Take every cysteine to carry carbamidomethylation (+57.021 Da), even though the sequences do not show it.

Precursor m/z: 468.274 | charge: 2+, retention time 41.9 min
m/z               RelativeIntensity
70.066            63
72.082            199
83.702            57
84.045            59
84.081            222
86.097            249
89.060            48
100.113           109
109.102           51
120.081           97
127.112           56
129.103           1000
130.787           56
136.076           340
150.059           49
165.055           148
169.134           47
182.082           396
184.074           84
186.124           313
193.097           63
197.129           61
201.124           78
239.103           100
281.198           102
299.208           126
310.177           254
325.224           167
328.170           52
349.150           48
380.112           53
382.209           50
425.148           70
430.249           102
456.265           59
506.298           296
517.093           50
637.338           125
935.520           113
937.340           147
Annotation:
* 182.082 = y1
* 310.177 = y2
* 506.298 = y4
* 637.338 = y5
* 186.124 = b2
* 299.208 = b3
* 430.249 = b4
* 281.198 = b3-18
* 169.134 = internal PV-28
* 197.129 = internal PV
* 325.224 = internal PVK
* 328.170 = internal MPV
* 456.265 = internal MPVK
* 70.066 = imm(P)
* 72.082 = imm(V)
* 84.081 = imm(K-17)
* 86.097 = imm(L/I)
* 136.076 = imm(Y)
First choice: GKIMPVKY 0.99
PTMs: none; Chemical formula: C44H74N10O10S; Bond coverage: 5 of 7; From protein: Leukocyte cell-derived chemotaxin 1 (CNMD, O75829); Residues: 158-165; Taxon: Homo sapiens; Observed mass: 934.533 Da; Order taken from the database: G1-K2, P5-V6

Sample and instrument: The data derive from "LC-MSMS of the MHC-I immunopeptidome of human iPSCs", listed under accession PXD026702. Derived from Homo sapiens. Sample conditions: strain: Fibro-iPSC; material: cells; treatment: interferon gamma; dose: 40 ng/mL; time: 72 hours; extract: MHC class I immunoprecipitation (W6/32). Digestion enzyme: none used. The data come from Q Exactive HF.